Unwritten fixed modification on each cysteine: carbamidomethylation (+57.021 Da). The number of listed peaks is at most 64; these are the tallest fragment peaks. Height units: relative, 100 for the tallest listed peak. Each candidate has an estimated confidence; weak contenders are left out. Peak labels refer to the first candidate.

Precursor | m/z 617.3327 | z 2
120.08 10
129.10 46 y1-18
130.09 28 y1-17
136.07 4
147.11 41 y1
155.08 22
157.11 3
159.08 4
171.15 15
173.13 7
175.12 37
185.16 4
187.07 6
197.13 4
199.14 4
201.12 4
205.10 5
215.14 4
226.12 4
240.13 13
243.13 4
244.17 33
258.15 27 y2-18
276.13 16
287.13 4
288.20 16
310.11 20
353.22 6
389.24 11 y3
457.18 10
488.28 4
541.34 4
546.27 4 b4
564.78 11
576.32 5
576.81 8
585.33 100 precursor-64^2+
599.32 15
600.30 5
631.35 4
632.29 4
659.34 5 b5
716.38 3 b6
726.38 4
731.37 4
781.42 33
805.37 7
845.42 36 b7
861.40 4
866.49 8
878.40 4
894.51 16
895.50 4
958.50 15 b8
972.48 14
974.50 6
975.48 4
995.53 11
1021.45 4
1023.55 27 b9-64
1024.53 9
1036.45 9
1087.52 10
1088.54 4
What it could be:
1. RIEM(ox)IGELEK (99%)
PTMs: oxidation on M4
Elemental formula: C52H92N14O18S
Theoretical neutral mass: 1232.6435 Da
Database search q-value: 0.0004
Order taken from the database: R1-M4

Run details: Sample source (organism): Arabidopsis thaliana. Proteolysis was carried out with trypsin. Spectrometer: Q Exactive.